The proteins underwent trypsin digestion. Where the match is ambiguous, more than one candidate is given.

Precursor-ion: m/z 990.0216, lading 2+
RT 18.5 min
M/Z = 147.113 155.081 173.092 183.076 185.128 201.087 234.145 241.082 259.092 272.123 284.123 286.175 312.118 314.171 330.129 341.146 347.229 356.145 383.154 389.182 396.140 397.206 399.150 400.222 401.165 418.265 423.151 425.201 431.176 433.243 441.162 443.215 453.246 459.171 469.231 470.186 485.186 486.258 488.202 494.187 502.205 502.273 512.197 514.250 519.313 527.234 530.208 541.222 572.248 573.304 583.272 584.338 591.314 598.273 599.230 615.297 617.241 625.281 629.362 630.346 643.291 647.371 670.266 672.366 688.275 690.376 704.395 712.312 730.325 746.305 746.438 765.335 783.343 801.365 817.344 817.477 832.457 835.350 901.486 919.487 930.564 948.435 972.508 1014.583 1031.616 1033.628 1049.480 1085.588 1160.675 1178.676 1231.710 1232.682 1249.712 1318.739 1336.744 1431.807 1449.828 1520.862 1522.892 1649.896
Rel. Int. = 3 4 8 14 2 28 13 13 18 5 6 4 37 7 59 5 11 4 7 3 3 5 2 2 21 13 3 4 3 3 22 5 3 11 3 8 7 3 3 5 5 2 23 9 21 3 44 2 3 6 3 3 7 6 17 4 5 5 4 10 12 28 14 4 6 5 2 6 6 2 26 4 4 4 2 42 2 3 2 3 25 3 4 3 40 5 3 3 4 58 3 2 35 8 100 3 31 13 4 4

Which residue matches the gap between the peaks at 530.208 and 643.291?
Peak-to-peak difference 113.083; matches leucine or isoleucine (L/I), residue mass 113.084.

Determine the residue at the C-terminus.
Lysine [K].

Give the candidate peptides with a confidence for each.
EAEEAISAFTLAVQTALSK (0.99)

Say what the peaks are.
y1+ (147.113), a2+ (173.092), b2-H2O+ (183.076), AI internal (185.128), b2+ (201.087), y2+ (234.145), EE-H2O internal (241.082), EE internal (259.092), TLA internal (286.175), b3-H2O+ (312.118), EAI internal (314.171), b3+ (330.129), y3+ (347.229), AVQT internal (400.222), AEEA internal (401.165), y4+ (418.265), a4+ (431.176), AFTL internal (433.243), b4-H2O+ (441.162), EEAI internal (443.215), b4+ (459.171), b5-H2O+ (512.197), y5+ (519.313), b5+ (530.208), a6+ (615.297), b6-H2O+ (625.281), y6-H2O+ (629.362), y6-NH3+ (630.346), b6+ (643.291), y6+ (647.371), b7-H2O+ (712.312), b7+ (730.325), y7+ (746.438), b8-H2O+ (783.343), b8+ (801.365), y8+ (817.477), y9+ (930.564), b9+ (948.435), y10-NH3+ (1014.583), y10+ (1031.616), b10+ (1049.480), y11-H2O+ (1160.675), y11+ (1178.676), y12-H2O+ (1231.710), y12-NH3+ (1232.682), y12+ (1249.712), y13-H2O+ (1318.739), y13+ (1336.744), y14-H2O+ (1431.807), y14+ (1449.828), y15+ (1520.862), y16+ (1649.896)

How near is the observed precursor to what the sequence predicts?
Calculated m/z 990.0202 implies an error of +1.4 ppm.

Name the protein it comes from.
DNA-binding protein HU (EGW01_05650, A0A2T6W2C3, Helicobacter pylori), residues 21 to 39.

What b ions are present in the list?
b2, b3, b4, b5, b6, b7, b8, b9 and b10.